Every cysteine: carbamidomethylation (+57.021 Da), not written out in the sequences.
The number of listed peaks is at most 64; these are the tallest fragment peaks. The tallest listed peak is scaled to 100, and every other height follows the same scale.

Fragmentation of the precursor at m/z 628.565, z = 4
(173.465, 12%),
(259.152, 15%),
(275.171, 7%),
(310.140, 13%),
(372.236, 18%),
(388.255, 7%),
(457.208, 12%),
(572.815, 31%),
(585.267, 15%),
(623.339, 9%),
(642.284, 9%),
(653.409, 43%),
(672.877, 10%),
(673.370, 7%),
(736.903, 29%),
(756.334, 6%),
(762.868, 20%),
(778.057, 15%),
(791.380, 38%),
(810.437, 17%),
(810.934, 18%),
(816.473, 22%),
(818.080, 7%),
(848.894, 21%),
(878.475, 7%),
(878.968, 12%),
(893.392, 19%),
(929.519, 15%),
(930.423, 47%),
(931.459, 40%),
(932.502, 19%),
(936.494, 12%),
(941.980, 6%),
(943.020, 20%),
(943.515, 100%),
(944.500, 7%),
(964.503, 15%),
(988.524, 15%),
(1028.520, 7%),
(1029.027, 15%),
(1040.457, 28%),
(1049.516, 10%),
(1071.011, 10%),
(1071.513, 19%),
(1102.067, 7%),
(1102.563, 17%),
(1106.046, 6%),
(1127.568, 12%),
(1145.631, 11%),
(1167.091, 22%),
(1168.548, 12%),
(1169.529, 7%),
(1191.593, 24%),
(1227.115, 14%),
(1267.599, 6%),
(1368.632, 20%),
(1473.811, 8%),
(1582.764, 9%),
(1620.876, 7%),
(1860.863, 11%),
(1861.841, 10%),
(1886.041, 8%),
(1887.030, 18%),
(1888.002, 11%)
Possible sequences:
1. YEFQGNHFQVTRGDYAPILQK (confidence 0.50)
2. YEFQGNHFQVTRGDYAPIIQK (confidence 0.50)
Annotation, taking the likeliest candidate:
- z2, 259.15
- y2, 275.17
- c2, 310.14
- z3, 372.24
- y3, 388.26
- c3, 457.21
- z10(2+), 572.82
- c4, 585.27
- z11(2+), 623.34
- c5, 642.28
- z6, 653.41
- z12(2+), 672.88
- z13(2+), 736.90
- c6, 756.33
- c12(2+), 762.87
- z20(3+), 778.06
- c13(2+), 791.38
- z14(2+), 810.44
- z14(2+) M+1, 810.93
- z7, 816.47
- c14(2+), 848.89
- z15(2+), 878.97
- c7, 893.39
- c15(2+), 930.42
- z8+H, 932.50
- z17(2+), 964.50
- z9, 988.52
- z18(2+), 1028.52
- z18(2+) M+1, 1029.03
- c8, 1040.46
- c18(2+), 1071.01
- c18(2+) M+1, 1071.51
- z19(2+), 1102.07
- z19(2+) M+1, 1102.56
- c19(2+), 1127.57
- z10+H, 1145.63
- c20(2+), 1191.59
- c10, 1267.60
- c11, 1368.63
- z13+H, 1473.81
- z14+H, 1620.88

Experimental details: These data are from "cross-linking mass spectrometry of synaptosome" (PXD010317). The sample originates from Mus musculus. Recorded for this sample: run type: fraction series; strain: C57BL/6; material: hippocampus; extract: synaptosome fraction; treatment: DSSO cross-linking; fraction: SCX fraction 19. Proteolytic enzyme: trypsin. Fragmentation by ETD; spectra measured on LTQ Orbitrap Elite.